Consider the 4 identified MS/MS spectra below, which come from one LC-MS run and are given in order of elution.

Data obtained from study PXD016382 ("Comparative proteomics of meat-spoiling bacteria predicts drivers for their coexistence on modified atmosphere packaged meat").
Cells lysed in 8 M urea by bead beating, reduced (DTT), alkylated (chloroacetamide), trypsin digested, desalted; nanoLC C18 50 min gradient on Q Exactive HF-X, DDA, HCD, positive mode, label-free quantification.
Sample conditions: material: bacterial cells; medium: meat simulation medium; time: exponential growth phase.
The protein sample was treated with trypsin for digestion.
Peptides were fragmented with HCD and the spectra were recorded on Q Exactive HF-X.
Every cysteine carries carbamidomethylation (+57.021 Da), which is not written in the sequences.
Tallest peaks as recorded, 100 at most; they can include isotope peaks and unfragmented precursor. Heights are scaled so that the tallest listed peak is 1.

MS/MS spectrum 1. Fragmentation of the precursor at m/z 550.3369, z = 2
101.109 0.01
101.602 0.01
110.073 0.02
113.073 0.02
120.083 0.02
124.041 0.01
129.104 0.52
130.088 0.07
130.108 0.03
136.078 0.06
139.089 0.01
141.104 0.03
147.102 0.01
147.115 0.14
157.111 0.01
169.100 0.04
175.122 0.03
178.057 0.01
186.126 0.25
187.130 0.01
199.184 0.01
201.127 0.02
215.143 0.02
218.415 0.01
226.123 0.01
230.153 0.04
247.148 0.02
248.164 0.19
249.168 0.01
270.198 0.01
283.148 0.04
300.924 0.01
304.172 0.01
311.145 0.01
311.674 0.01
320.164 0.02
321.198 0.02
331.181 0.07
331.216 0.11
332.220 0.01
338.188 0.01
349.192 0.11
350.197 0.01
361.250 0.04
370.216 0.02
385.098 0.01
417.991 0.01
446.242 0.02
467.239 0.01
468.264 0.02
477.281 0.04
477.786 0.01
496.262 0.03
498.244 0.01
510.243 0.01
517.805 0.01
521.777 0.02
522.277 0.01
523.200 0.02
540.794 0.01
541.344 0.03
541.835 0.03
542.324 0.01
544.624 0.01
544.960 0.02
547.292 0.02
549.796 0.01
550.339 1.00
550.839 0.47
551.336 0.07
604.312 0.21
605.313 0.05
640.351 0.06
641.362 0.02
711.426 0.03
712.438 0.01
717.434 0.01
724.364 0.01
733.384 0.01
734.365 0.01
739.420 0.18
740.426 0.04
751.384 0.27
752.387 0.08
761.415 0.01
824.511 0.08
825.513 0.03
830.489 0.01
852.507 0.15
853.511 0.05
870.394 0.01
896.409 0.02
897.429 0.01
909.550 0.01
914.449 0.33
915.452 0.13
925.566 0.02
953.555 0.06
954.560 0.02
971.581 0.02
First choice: RLPESGVITK
Reliability: strong
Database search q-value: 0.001
Source protein: Dihydroxyacetone kinase subunit DhaK (dhaK, A0AAW9KC19)
Order taken from the database: R1-L2, P3-G6
Matched peaks:
550.339 → parent++
129.104 → y1-H2O
550.839 → parent++ M+1
248.164 → y2
739.420 → b7
852.507 → b8
147.115 → y1
824.511 → a8
551.336 → parent++ M+2
130.088 → y1-NH3
640.351 → b6
953.555 → b9
853.511 → b8 M+1
230.153 → y2-H2O
740.426 → b7 M+1
361.250 → y3
477.281 → b9++
711.426 → a7
825.513 → a8 M+1
130.108 → y1-H2O M+1
954.560 → b9 M+1
925.566 → a9
370.216 → b7++
249.168 → y2 M+1
270.198 → b2
101.109 → immonium K
477.786 → b9++ M+1
311.674 → b6-H2O++

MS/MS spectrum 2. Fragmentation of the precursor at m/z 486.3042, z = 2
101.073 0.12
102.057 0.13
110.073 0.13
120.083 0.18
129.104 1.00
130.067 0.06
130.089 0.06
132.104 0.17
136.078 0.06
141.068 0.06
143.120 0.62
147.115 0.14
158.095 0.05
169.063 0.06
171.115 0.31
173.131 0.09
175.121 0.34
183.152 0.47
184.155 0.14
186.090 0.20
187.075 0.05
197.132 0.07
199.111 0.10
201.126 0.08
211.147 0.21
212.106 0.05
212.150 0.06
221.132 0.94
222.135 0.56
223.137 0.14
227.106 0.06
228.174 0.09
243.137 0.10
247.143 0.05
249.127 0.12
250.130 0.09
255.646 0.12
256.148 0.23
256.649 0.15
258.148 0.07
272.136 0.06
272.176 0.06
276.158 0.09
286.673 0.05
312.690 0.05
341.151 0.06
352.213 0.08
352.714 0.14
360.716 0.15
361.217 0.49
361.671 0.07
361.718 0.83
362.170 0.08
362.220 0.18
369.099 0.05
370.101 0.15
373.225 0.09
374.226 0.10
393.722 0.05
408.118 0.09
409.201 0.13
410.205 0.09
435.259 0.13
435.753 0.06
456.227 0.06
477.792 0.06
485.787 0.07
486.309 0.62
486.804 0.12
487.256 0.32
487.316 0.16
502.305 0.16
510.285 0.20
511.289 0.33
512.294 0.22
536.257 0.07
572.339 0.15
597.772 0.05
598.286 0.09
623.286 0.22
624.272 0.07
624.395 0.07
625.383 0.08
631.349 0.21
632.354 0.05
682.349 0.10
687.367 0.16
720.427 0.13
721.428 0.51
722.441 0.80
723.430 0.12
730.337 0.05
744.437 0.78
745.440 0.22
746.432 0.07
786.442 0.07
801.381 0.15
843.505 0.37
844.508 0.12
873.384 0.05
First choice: KVLEVIDR
Reliability: very strong
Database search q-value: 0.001
Order taken from the database: V5-D7
Matched peaks:
744.437 → y6
843.505 → y7
175.121 → y1
745.440 → y6 M+1
211.147 → b2-NH3
631.349 → y5
502.305 → y4
102.057 → immonium E
844.508 → y7 M+1
228.174 → b2
272.136 → y2-H2O
477.792 → parent-NH3++
212.150 → b2-NH3 M+1
632.354 → y5 M+1
158.095 → y1-NH3

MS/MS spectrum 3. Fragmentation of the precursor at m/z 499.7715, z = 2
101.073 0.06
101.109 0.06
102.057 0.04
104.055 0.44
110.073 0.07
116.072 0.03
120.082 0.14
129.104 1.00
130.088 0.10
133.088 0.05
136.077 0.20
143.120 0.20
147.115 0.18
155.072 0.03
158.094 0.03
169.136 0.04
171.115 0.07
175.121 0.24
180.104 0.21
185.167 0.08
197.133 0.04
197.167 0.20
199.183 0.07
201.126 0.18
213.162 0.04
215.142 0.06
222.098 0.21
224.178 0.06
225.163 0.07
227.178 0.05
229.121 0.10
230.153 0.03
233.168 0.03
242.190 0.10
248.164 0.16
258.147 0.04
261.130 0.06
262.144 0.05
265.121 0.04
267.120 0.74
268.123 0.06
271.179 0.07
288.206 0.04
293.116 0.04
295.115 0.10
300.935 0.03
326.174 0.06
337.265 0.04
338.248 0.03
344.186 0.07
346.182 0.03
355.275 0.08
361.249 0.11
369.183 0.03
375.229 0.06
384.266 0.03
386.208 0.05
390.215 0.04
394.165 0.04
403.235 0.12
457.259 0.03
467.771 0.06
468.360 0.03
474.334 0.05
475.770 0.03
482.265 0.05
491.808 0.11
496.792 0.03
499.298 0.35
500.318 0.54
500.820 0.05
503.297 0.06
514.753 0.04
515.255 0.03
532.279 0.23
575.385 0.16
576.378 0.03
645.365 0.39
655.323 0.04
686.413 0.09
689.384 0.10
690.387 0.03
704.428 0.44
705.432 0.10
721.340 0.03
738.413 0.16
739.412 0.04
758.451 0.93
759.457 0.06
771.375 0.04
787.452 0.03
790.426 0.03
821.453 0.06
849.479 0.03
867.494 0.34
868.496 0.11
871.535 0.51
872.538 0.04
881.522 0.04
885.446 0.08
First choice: IM(ox)YSILDK
Reliability: strong
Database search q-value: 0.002
Order taken from the database: Y3-I5
Matched peaks:
129.104 → y1-H2O
104.055 → immonium M
136.077 → immonium Y
147.115 → y1
738.413 → y6
130.088 → y1-NH3
885.446 → y7
261.130 → b2
101.109 → immonium K
375.229 → y3
467.771 → parent-CH4SO++
821.453 → y7-CH4SO
262.144 → y2
739.412 → y6 M+1
Looks chimeric with: KLLIEIDR/2 at m/z 500.32, with y1 175.121, b2 242.190, b3 355.275, y3 403.235, b4 468.360, y4 532.279, y5 645.365, y6 758.451, y7 871.535

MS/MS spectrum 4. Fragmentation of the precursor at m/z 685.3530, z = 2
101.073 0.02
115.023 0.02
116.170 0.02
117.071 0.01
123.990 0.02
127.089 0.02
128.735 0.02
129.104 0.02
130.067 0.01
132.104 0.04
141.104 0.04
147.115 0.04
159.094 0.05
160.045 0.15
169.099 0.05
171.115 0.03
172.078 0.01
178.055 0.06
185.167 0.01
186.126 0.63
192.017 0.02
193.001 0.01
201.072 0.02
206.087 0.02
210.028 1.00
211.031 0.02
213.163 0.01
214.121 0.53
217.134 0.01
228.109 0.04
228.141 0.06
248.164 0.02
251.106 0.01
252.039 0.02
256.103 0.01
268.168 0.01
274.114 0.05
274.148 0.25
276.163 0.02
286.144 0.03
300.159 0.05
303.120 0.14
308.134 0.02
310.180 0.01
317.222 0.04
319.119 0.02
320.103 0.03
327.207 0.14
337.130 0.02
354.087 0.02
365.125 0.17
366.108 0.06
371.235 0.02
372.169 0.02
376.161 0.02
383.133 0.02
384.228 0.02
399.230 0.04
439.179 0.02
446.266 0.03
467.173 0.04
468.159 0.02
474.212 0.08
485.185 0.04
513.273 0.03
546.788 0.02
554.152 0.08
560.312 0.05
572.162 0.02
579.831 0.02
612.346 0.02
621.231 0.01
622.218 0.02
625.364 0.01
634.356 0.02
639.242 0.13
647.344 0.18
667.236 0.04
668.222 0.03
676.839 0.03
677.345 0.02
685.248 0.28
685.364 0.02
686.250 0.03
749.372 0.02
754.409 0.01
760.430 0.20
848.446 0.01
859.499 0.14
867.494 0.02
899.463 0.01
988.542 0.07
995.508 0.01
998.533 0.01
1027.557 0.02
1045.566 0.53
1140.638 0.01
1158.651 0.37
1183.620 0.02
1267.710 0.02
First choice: WGQMLETYLTK
Reliability: strong
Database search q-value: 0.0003
Source protein: Probable GTP-binding protein EngB (yihA, A0AAW9K4M4)
Order taken from the database: G2-Q3, T7-L9
Matched peaks:
159.094 → immonium W
147.115 → y1
676.839 → parent-NH3++
867.494 → y7
129.104 → y1-H2O
1183.620 → y10
677.345 → parent-NH3++ M+1
372.169 → b3
101.073 → immonium Q
248.164 → y2
625.364 → y5
998.533 → y8
754.409 → y6